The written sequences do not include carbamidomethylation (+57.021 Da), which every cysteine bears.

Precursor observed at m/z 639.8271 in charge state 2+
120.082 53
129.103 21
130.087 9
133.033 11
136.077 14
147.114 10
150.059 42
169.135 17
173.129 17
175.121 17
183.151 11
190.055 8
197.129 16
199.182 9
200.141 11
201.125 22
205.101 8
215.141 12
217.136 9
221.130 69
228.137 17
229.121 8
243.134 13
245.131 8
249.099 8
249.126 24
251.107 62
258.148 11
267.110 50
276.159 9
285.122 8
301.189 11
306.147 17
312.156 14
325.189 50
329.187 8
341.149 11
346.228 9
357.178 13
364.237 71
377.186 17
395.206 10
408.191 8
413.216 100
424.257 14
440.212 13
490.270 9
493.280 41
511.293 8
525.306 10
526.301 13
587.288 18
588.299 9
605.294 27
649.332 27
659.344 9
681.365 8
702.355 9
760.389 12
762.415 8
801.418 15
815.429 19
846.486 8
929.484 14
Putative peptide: TFGALDPVQVTM
Estimated probability: 0.99
Next best: none in contention
Error: +5.5 ppm
Intensity explained: 39%
Backbone bonds with an ion: 10 of 11
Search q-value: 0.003
Assignments: 150.059: y1; 251.107: y2; 249.126: b2; 306.147: b3; 377.186: b4; 490.270: b5; 605.294: b6; 702.355: b7; 801.418: b8; 929.484: b9; 587.288: b6-H2O; 221.130: a2; 312.156: int. DPV; 325.189: int. PVQ; 329.187: int. QVT; 357.178: int. GALD; 424.257: int. PVQV; 525.306: int. PVQVT; 120.082: imm F

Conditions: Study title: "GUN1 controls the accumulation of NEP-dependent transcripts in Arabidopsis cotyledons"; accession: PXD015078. Taxon: Arabidopsis thaliana. Recorded for this sample: strain: Col-0; genotype: wild type; material: seedlings (cotyledons); treatment: lincomycin; time: 6 days after sowing; extract: soluble protein fraction. Protein cleavage by trypsin. Instrument: Q Exactive.